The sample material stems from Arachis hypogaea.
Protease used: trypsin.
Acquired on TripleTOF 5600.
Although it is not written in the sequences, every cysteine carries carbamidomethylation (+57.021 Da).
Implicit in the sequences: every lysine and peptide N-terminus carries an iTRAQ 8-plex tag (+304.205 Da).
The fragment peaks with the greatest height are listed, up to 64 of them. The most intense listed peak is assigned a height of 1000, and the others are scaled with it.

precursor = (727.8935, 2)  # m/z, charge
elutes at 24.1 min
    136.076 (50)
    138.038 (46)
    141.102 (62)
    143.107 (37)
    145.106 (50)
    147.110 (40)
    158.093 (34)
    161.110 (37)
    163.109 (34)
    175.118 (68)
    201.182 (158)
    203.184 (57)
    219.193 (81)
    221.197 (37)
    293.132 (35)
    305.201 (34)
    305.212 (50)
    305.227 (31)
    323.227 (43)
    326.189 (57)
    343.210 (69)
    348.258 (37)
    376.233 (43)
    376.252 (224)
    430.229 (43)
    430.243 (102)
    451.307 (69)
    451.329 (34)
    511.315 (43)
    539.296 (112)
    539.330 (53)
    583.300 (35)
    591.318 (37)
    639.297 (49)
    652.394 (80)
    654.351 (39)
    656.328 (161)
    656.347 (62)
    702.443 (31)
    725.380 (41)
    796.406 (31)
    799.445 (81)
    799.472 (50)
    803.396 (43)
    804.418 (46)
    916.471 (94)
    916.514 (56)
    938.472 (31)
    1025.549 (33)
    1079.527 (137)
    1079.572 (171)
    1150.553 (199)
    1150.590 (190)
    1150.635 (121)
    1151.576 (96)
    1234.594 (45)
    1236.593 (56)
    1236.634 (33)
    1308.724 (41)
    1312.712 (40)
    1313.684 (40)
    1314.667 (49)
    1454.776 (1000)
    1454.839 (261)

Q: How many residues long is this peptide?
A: The peptide has 10 residues.

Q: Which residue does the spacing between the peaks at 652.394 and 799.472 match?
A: Between the peaks lies a gap of 147.078, matching phenylalanine (F), for which the residue mass is 147.068.

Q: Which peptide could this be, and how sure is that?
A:
1. AYLFPESPAR: 0.99

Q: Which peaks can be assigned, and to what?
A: 175.118 = y1, 343.210 = y3, 430.243 = y4, 656.328 = y6, 803.396 = y7, 916.471 = y8, 1079.572 = y9, 376.252 = b1, 652.394 = b3, 799.472 = b4, 1025.549 = b6, 158.093 = y1-NH3, 348.258 = a1, 511.315 = a2, 136.076 = Y immonium, 305.212 = cleaved tag

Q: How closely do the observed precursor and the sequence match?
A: The theoretical value, m/z 727.9009, yields a relative error of -10.1 ppm.